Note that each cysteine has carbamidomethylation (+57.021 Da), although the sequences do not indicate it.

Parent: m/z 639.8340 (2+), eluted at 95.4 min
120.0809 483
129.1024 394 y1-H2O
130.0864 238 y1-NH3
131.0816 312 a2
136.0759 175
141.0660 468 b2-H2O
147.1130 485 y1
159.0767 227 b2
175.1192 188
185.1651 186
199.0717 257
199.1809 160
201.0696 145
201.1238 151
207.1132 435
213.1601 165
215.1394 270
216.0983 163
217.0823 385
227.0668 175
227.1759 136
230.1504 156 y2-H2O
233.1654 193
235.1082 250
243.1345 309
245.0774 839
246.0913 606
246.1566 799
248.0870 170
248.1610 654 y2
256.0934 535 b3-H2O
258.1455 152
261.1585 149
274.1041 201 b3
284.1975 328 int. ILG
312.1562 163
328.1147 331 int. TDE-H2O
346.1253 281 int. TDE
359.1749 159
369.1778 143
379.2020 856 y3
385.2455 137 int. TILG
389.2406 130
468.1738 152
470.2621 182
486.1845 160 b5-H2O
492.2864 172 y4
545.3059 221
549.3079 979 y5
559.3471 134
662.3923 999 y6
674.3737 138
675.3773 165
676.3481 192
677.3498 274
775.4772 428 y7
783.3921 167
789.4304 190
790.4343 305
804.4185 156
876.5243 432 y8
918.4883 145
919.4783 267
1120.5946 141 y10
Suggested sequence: GTDETILGIMTK (confidence 99%)
Elemental formula: C54H95N13O20S | Calculated monoisotopic mass: 1277.6537 Da | Precursor mass error: -0.2 ppm | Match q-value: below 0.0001 | Precursor neutral mass: 1277.653 Da | Residues the ladder does not order: G1-T2

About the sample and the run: The sample material stems from Fusobacterium nucleatum subsp. nucleatum ATCC 23726. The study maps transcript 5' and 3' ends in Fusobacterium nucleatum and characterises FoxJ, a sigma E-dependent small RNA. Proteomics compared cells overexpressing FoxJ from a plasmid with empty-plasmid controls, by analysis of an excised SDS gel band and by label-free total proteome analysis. Experimental condition: strain: ATCC 23726; material: cells; genome: NZ_CP028109.1. Enzyme used for proteolysis: trypsin. Peptides were fragmented with HCD and the spectra were recorded on Orbitrap Fusion.